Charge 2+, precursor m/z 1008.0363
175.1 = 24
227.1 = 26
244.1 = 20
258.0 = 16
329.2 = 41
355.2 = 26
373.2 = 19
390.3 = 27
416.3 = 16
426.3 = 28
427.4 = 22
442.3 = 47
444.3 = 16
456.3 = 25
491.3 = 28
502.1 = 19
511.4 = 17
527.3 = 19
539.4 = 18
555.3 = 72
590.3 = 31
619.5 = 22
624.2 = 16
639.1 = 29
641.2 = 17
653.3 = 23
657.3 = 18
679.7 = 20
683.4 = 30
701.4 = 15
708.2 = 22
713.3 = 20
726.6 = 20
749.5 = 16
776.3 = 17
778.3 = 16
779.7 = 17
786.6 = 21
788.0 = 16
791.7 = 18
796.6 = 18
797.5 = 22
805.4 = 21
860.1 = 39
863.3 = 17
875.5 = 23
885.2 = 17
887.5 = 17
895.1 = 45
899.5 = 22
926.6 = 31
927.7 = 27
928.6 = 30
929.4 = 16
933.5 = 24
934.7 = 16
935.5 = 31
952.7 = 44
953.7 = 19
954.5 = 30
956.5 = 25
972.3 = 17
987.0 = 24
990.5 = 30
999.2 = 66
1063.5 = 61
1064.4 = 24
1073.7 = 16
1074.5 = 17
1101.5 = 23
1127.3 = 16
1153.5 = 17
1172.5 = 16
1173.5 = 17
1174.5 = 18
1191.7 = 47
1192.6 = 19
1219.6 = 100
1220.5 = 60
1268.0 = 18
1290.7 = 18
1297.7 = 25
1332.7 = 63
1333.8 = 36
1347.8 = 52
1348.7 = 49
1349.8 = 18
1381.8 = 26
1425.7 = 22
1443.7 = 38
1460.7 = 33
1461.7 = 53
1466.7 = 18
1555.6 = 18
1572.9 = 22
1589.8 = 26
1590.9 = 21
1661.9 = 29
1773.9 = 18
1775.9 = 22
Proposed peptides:
1) KIIAEQLGVEESQVTNEK: near certain
Modifications: none
Elemental formula: C86H147N23O32
Calculated monoisotopic mass: 2014.0582 Da
Intensity explained: 34%
Backbone bonds with an ion: 12 of 17
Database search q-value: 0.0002
Peak labels:
b3	355.2
y3-NH3	373.2
y3	390.3
b4	426.3
y4	491.3
a5	527.3
b5	555.3
y5	590.3
b6	683.4
y6-NH3	701.4
b7	796.6
y7	805.4
y16²⁺	887.5
prec-H2O²⁺	999.2
y9	1063.5
y9 iso1	1064.4
y11	1219.6
y11 iso1	1220.5
b12	1297.7
y12	1332.7
y12 iso1	1333.8
b13	1425.7
y13	1460.7
y14	1589.8
y14 iso1	1590.9
y16	1773.9

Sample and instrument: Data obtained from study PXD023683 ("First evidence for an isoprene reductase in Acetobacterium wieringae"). Enzyme: trypsin. The measurements used Orbitrap Fusion Lumos as the mass spectrometer and HCD for fragmentation. Expect fragment mass errors of up to 0.5 m/z.